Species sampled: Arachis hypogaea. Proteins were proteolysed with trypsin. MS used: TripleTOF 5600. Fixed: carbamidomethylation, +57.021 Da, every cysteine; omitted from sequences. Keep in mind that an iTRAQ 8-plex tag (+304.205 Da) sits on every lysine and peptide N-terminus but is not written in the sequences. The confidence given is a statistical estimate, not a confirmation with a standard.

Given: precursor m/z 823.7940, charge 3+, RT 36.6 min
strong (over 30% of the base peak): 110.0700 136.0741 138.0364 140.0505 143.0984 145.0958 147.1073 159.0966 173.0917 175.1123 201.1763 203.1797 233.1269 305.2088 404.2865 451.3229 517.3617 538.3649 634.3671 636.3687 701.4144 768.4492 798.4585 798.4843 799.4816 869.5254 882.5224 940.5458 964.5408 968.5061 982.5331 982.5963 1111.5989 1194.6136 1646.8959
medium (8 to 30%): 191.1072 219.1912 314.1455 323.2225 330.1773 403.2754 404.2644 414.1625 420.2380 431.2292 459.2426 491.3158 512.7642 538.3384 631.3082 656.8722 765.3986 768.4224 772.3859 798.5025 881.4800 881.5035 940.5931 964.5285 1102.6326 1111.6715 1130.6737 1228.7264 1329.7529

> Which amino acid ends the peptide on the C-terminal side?
K (lysine).

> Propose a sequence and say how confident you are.
VSYNITFVTAEAAPYSK (very strong)

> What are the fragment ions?
b1 404.2865; y1 451.3229; y6 940.5458; b6 982.5331; y4 798.4585; b7-H2O 1111.5989; b3-H2O 636.3687; imm(Y) 136.0741; b6-H2O 964.5408; y3 701.4144; b4 768.4224; b5 881.5035; b2 491.3158; b9 1329.7529

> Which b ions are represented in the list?
b1, b2, b4, b5, b6 and b9.